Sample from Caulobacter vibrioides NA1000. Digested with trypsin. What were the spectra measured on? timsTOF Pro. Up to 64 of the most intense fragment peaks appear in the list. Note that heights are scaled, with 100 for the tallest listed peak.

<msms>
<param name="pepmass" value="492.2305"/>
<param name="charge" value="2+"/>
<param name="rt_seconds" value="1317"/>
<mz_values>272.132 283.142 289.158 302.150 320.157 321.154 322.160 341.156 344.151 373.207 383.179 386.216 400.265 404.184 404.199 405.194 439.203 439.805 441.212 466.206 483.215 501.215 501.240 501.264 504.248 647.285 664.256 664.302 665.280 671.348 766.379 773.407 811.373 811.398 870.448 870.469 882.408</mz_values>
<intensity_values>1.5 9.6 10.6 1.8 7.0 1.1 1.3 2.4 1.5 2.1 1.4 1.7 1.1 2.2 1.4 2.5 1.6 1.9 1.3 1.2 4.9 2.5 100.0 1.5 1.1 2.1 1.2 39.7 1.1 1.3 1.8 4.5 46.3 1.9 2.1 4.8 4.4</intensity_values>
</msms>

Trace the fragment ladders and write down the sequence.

With a charge of 2+, the precursor at m/z 492.2305 amounts to 982.446 Da as a neutral molecule.

y ladder as read from the C-terminus, with water plus a proton (19.018) as the base:
y 289.158: +270.140 = possibly N + R (order not shown)
y 404.184: +115.026 = D
y 501.240: +97.056 = P
y 664.302: +163.062 = Y
y 811.373: +147.071 = F
y 882.408: +71.035 = A
Spacing between the final y ion and MH+: 101.05 = T

b ladder as read from the N-terminus, with a proton (1.007) as the base:
b 320.157: +319.150 = possibly R + Y (order not shown)
b 483.215: +163.058 = Y

Putting the steps together: TAFYPD(270.140 Da). This is not a full sequence.

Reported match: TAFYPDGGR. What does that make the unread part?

The gap of 270.140 is GGR, calculated 270.144.
Its calculated mass is 982.451 Da, and the precursor gives 982.446.

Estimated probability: 99%
Fragment ions: y3-NH3 = 272.13; y3 = 289.16; b3-H2O = 302.15; b3 = 320.16; y4 = 404.18; b4 = 483.22; y5 = 501.24; y6-NH3 = 647.29; y6 = 664.30; y7 = 811.37; y8 = 882.41